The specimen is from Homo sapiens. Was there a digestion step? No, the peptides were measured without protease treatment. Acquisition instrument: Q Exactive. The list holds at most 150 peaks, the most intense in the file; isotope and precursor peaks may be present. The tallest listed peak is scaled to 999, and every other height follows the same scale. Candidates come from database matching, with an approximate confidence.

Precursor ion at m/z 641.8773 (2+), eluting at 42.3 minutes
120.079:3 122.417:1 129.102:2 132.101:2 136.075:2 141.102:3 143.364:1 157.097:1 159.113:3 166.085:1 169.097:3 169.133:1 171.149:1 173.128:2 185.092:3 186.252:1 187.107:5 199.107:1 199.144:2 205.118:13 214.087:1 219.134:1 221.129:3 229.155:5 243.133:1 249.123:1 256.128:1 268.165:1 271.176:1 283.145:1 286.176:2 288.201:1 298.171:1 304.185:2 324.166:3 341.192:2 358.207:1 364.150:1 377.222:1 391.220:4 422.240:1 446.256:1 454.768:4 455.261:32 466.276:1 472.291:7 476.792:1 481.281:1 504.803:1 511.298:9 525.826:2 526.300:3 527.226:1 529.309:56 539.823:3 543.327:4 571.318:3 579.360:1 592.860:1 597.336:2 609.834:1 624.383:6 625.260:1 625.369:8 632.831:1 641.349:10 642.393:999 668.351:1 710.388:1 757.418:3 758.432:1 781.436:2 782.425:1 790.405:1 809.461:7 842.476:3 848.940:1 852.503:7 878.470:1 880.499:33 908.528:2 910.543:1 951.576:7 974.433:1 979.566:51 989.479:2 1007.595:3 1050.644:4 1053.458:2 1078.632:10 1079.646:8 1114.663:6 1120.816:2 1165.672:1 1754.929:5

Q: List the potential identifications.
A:
#1 APSQQRLVVVSV | very high, 99%

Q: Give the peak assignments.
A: 141.102 (a2), 169.097 (b2), 187.107 (y2-18), 205.118 (y2), 256.128 (b3), 286.176 (y3-18), 304.185 (y3), 391.220 (b7^2), 481.281 (b9-18^2), 539.823 (b10^2), 668.351 (b6), 781.436 (b7), 852.503 (a8), 880.499 (b8), 951.576 (a9), 979.566 (b9), 1050.644 (a10), 1078.632 (b10), 1114.663 (y10), 1165.672 (b11)

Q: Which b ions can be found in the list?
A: b2, b3, b6, b7, b8, b9, b10 and b11.

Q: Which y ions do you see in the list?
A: y2, y3 and y10.

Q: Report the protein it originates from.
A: Cytosolic iron-sulfur assembly component 3 (CIAO3, Q9H6Q4), residues 105 to 116.

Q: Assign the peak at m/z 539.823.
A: The peak at m/z 539.823 is the ion b10^2, which here means the first 10 residues (APSQQRLVVV), charge 2+.